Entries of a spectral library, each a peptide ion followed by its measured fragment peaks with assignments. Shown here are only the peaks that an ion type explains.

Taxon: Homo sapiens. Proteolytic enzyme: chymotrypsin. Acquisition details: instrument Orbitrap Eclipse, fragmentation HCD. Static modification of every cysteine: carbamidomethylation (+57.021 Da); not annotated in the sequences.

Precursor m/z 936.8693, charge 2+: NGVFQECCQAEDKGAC
120.080 31 = imm. F;
133.043 9 = imm. C(cam);
144.076 14 = a2;
172.071 74 = b2;
179.048 36 = y1;
243.145 15 = a3;
244.129 8 = internal DK;
254.114 18 = b3-17;
258.108 8 = internal QE;
271.140 100 = b3;
276.134 30 = internal FQ;
289.096 11 = y3-18;
405.177 9 = internal FQE;
418.207 8 = b4;
435.202 30 = y4;
449.127 14 = internal CCQ;
550.230 30 = y5;
661.260 9 = y6-18;
679.269 20 = y6;
750.307 28 = y7;
860.357 11 = y8-18;
861.349 14 = y8-17;
1020.381 10 = y9-18;
1038.394 15 = y9;
1198.429 21 = y10;
1327.465 20 = y11;
1438.502 13 = y12-17;
1455.515 8 = y12;
1456.529 10 = y12+i;
1602.588 19 = y13
Probability correct: 0.99

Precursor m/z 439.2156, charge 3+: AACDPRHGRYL
132.101 2 = y1;
133.042 3 = imm. C(cam);
136.075 3 = imm. Y;
143.081 6 = b2;
248.069 1 = internal CD-28;
254.160 4 = internal PR;
276.064 7 = internal CD;
295.165 1 = y2;
323.176 1 = y5^2;
347.102 1 = internal ACD;
441.241 8 = y7-17^2;
449.753 100 = y7^2;
508.286 2 = y4;
587.285 9 = y9^2;
622.802 9 = y10^2;
645.347 8 = y5;
881.472 2 = y7-17
Probability correct: 0.99